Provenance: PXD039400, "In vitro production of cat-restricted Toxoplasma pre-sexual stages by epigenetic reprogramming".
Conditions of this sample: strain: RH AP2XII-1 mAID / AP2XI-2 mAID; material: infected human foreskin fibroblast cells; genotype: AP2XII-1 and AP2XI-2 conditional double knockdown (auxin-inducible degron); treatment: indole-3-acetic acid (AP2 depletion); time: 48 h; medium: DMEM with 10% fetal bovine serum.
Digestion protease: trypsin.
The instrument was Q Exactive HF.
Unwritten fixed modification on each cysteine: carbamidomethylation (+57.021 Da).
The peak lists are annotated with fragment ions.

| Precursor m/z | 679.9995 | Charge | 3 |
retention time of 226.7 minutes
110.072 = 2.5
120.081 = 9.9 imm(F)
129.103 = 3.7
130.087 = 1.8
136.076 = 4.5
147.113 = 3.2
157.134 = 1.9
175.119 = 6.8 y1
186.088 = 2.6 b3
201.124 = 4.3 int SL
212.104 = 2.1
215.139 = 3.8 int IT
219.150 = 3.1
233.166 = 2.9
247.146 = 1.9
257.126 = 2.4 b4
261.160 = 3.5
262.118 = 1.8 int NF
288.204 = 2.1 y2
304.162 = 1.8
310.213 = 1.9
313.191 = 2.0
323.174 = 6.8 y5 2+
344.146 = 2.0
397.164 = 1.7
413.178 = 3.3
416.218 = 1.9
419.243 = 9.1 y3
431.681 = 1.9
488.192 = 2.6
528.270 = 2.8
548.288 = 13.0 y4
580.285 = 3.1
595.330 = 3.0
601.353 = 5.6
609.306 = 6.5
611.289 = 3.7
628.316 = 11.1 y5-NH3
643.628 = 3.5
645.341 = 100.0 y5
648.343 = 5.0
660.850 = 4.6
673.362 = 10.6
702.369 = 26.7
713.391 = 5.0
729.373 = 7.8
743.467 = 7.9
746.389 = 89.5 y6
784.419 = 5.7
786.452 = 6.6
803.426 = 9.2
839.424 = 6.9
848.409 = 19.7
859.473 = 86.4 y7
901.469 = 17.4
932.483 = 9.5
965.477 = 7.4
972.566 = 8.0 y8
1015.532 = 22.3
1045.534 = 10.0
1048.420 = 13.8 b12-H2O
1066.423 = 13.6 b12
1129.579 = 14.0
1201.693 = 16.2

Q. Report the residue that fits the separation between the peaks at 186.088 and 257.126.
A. Here the gap is 71.038, a match for alanine (A) with its residue mass of 71.037.

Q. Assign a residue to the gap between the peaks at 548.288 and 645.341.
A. With a residue mass of 97.053, proline (P) matches the gap of 97.053.

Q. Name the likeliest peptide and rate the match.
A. GAGAGGMNFDTSLITPEMLR (0.99)